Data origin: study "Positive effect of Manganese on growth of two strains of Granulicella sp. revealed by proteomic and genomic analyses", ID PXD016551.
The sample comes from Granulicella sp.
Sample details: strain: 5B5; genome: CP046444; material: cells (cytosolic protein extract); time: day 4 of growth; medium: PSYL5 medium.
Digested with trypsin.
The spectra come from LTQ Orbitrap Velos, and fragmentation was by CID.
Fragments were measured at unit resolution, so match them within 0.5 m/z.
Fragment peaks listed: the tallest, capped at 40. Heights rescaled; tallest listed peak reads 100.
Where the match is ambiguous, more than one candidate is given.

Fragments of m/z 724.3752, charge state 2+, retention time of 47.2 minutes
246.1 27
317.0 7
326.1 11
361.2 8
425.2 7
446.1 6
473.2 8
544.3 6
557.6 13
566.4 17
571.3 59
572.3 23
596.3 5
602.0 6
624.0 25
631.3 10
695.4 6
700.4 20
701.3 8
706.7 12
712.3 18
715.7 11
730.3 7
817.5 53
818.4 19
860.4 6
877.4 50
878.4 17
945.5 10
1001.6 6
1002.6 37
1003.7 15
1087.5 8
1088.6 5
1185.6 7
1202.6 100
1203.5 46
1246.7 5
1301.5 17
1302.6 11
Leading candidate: SNDEGKVFPLDVK
Confidence in the match: 99%
Formula: C64H102N16O22
Calculated mass: 1446.7355 Da
Precursor mass error: +0.3 ppm
Share of listed intensity explained: 90%
Backbone bonds with an ion: 10 of 12
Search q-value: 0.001
Neutral mass: 1446.736 Da
Order taken from the database: S1-N2, P9-L10
Interpreted peaks: 246.1 y2 +VK, 361.2 y3 +D, 571.3 y5 +PL, 817.5 y7 +VF, 945.5 y8 +K, 473.2 y8^2+, 1002.6 y9 +G, 566.4 y10^2+ +E, 1246.7 y11 +D, 624.0 y11^2+, 317.0 b3 +SND, 446.1 b4 +E, 631.3 b6 +GK, 730.3 b7 +V, 877.4 b8 +F, 1087.5 b10 +PL, 544.3 b10^2+, 1202.6 b11 +D, 1301.5 b12 +V, 700.4 y6-18, 712.3 b7-18, 860.4 b8-17, 1185.6 b11-17, 715.7 p-18^2+, 572.3 y5 13C, 818.4 y7 13C, 878.4 b8 13C, 1003.7 y9 13C, 1088.6 b10 13C, 1203.5 b11 13C, 1302.6 b12 13C